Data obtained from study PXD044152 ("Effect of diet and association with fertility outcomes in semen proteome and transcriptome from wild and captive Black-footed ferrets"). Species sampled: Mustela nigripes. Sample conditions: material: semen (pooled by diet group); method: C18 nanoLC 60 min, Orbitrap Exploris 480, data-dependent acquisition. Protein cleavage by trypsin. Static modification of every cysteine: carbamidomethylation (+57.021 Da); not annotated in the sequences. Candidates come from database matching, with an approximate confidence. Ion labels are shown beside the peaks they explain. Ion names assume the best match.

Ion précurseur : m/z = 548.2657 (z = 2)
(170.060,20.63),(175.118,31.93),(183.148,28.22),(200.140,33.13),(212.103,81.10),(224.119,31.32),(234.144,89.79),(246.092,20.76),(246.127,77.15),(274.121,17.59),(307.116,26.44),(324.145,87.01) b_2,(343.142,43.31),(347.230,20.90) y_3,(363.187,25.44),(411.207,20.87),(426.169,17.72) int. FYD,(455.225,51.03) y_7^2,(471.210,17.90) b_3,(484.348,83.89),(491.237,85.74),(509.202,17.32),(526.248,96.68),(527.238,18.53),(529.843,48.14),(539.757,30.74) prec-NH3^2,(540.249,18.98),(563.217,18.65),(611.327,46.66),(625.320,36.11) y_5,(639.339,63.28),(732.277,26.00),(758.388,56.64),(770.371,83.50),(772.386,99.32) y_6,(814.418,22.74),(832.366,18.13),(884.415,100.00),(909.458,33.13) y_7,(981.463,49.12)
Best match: WHFYDTVK
Reliability: almost certain
Also possible: none found
Molecular formula: C54H70N12O13
Precursor error: -1.5 ppm
Backbone bonds with an ion: 4 of 7
Neutral mass: 1094.517 Da
Order not shown by the fragments: Y4-D5, T6-K8
Another precursor seems to contribute: LPNMIYESK, 2+, precursor 547.78. Ions: y_2 234.144, y_3 363.187, y_4 526.248, y_6 770.371, y_7 884.415, y_8 981.463